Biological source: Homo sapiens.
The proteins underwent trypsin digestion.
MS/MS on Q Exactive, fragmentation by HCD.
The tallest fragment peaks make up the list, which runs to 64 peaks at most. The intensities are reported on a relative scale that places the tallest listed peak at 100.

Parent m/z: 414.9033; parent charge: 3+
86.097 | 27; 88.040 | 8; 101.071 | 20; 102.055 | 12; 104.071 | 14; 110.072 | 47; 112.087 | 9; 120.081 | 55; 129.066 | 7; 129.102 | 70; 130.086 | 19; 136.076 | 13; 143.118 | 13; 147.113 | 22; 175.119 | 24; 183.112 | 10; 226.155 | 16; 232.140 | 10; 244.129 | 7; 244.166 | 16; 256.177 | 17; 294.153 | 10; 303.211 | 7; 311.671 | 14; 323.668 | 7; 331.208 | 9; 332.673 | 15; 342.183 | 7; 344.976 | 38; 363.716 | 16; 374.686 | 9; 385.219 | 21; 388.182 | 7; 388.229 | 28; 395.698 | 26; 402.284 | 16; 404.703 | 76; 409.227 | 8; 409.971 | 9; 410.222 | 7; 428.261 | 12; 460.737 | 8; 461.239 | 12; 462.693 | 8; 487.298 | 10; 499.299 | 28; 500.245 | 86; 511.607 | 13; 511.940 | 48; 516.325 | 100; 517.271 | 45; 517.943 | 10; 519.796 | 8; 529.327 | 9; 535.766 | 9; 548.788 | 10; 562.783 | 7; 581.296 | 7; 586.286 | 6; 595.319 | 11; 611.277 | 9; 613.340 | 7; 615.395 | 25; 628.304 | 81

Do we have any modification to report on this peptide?
No, nothing to report.

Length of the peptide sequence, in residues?
10 residues in total.

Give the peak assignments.
516.325 (y(4)); 500.245 (b(4)); 628.304 (b(5)); 129.102 (y(1)-H2O); 120.081 (b(2)-NH3++); 499.299 (y(4)-NH3); 615.395 (y(5)); 147.113 (y(1)); 385.219 (b(3)); 101.071 (Imm-Q); 130.086 (y(1)-NH3); 256.177 (b(2)); 363.716 (y(6)-NH3++); 402.284 (y(3)); 102.055 (Imm-E); 611.277 (b(5)-NH3); 112.087 (Imm-R-NH3); 88.040 (Imm-D); 409.227 (parent-NH3+++); 303.211 (y(2))

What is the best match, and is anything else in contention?
RVEDQVNVRK - almost certain

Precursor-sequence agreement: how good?
The mass error is +3.2 ppm, as the calculated m/z is 414.9020.

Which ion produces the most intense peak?
m/z 516.325 is labelled y(4), which refers to the last 4 residues (NVRK), charge 1+.

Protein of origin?
Spectrin beta chain, erythrocytic (SPTB, P11277), residues 1423 to 1432.